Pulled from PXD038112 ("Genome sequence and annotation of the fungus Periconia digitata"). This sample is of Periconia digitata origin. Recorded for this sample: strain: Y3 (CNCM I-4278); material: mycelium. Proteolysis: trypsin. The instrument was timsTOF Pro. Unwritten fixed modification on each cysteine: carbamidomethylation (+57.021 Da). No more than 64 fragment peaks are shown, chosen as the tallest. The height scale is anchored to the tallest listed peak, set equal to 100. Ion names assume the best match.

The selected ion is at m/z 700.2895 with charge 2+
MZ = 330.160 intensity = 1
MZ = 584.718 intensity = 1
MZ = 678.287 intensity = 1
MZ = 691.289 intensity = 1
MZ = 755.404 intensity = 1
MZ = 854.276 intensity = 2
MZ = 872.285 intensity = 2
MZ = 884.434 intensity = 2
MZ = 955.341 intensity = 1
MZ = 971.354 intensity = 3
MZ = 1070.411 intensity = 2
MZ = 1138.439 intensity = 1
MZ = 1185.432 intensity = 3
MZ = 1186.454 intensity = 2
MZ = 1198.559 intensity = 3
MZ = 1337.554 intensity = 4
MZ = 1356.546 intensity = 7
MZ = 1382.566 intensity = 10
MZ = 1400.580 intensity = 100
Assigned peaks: y10 at 1185.432; y8 at 971.354; y7 at 872.285; y9 at 1070.411; y7-H2O at 854.276; y10-NH3^2 at 584.718; b3 at 330.160; b10 at 1138.439; prec-H2O^2 at 691.289
Possible peptides: {"TIDVVGEEEIDK plus an iron(III) ion in place of three protons (+52.911 Da), site not determined": "40%"}